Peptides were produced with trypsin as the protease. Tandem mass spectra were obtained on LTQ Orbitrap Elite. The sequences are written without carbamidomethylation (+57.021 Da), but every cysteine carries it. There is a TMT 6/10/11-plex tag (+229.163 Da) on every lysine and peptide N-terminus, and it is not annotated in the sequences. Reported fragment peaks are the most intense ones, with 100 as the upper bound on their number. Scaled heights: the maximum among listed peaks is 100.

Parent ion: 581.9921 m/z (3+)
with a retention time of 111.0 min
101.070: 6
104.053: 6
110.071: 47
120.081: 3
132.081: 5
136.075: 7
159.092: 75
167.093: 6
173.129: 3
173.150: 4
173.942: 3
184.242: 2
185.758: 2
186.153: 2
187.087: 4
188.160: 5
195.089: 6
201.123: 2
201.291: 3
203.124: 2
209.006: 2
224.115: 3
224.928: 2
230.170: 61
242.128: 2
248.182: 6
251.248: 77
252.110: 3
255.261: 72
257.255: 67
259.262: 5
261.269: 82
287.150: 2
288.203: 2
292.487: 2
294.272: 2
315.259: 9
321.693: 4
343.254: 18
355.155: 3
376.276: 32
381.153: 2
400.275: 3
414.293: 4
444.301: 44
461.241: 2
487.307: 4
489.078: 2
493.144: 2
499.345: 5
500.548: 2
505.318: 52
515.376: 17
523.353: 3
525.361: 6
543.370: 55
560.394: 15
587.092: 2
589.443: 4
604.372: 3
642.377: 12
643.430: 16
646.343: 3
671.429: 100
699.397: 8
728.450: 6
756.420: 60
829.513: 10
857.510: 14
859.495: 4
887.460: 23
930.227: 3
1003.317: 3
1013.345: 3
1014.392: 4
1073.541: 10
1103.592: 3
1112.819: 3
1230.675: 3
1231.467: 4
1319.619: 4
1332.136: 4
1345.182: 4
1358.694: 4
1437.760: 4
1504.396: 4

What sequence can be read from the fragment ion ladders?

The neutral mass of the precursor (m/z 581.9921, 3+) is 1742.954 Da.

y ions, from the C-terminus, starting at water plus a proton (19.018):
y1 376.276: +357.258 = K(+229.16)
y2 505.318: +129.042 = E
y3 642.377: +137.059 = H
y4 699.397: +57.020 = G
y5 756.420: +57.023 = G
y6 887.460: +131.040 = M
y7 1073.541: +186.081 = W
Final y -> MH+: 670.42 = a gap, not read here

b ladder as read from the N-terminus, with a proton (1.007) as the base:
b1 343.254: +342.247 = L/I with the terminal +229.16
b2 444.301: +101.047 = T
b3 543.370: +99.069 = V
b4 671.429: +128.059 = Q
b5 857.510: +186.081 = W

So the match is ITVQWMGGHEK, and its mass works out to 1742.954 Da. Caveat: nothing in these steps tells L from I.

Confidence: very strong, 99%
Ions assigned:
* 376.276 = y1
* 505.318 = y2
* 642.377 = y3
* 321.693 = y3^2+
* 699.397 = y4
* 756.420 = y5
* 887.460 = y6
* 1073.541 = y7
* 343.254 = b1
* 444.301 = b2
* 543.370 = b3
* 671.429 = b4
* 857.510 = b5
* 487.307 = y2-H2O
* 525.361 = b3-H2O
* 315.259 = a1
* 515.376 = a3
* 643.430 = a4
* 829.513 = a5
* 167.093 = GH-CO internal
* 173.129 = TV-CO internal
* 195.089 = GH internal
* 201.123 = TV internal
* 252.110 = GGH internal
* 381.153 = GGHE internal
* 101.070 = Q immonium
* 104.053 = M immonium
* 110.071 = H immonium
* 159.092 = W immonium
* 230.170 = cleaved tag